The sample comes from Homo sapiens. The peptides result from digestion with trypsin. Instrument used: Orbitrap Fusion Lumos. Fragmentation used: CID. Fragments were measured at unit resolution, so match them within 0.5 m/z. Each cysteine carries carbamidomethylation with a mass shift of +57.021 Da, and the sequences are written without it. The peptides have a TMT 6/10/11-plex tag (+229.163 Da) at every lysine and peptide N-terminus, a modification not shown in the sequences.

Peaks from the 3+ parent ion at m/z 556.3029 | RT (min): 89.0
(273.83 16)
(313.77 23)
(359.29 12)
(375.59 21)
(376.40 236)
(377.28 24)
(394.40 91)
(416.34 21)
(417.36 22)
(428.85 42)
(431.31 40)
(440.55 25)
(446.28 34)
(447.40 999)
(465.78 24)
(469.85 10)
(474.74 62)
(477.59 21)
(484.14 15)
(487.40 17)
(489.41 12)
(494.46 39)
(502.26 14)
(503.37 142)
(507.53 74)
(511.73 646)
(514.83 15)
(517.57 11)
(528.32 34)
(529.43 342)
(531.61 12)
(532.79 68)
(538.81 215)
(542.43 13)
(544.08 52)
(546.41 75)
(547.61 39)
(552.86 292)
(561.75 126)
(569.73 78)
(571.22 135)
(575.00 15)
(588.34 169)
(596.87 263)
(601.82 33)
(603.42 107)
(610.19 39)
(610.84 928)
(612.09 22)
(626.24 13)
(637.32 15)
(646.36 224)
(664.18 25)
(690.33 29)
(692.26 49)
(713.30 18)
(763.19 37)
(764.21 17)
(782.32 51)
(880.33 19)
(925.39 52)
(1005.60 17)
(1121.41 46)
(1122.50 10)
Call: WLPSS[Phospho]PSGVAK - 0.98
Formula: C68[13C]8H122N15[15N]2O22P
Monoisotopic mass: 1665.8897 Da
Precursor error: -1.7 ppm
Backbone bonds with an ion: 7 of 10
Protein match: MAX gene-associated protein (MGA, Q8IWI9)
Organism: Homo sapiens
Precursor neutral mass: 1665.887 Da
Explained peaks:
- y1, 376.40
- y1 isotope, 377.28
- y6^2, 394.40
- b1, 416.34
- y7-98^2, 428.85
- y2, 447.40
- b2, 529.43
- b7^2, 532.79
- y3, 546.41
- b8^2 or b9-98^2, 561.75
- b9-18^2, 601.82
- y4, 603.42
- b9^2, 610.84
- b10^2, 646.36